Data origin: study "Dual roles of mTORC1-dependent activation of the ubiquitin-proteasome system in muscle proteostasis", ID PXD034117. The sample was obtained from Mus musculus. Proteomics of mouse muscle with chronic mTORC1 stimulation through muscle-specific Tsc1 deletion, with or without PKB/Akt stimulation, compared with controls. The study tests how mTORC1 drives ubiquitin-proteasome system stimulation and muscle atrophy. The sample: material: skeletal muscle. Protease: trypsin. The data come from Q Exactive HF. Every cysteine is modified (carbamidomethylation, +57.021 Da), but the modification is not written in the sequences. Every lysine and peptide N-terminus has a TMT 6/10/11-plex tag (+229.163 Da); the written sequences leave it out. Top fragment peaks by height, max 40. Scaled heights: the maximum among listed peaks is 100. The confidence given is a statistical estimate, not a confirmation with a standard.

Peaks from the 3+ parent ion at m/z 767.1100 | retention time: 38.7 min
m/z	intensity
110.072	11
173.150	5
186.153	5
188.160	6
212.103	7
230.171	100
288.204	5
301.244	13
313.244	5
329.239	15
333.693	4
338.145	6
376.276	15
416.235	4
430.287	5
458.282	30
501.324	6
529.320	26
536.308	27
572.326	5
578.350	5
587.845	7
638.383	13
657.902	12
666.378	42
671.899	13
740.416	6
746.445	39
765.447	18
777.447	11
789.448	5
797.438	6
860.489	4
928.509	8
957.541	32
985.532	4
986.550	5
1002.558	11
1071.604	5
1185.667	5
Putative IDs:
- VEAHVYGKPNPICK, probability 90%
PTMs: only the fixed ones | Molecular formula: C96[13C]12H174N23[15N]3O26S | Theoretical neutral mass: 2298.3127 Da | Share of listed intensity explained: 85% | Bond coverage: 12 of 13 | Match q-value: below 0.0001 | Protein's organism: Mus musculus | Measured neutral mass: 2298.308 Da
Annotation:
ion	m/z
y1	376.276
y2	536.308
y4	746.445
y5	860.489
y6	957.541
y7^2	657.902
b1	329.239
b2	458.282
b3	529.320
b4	666.378
b4^2	333.693
b5	765.447
b6	928.509
b7	985.532
b8^2	671.899
b10^2	777.447
a1	301.244
a2	430.287
a3	501.324
a4	638.383
internal PN	212.103
internal EAH	338.145
internal YGK	578.350
immonium H	110.072
intact tag	230.171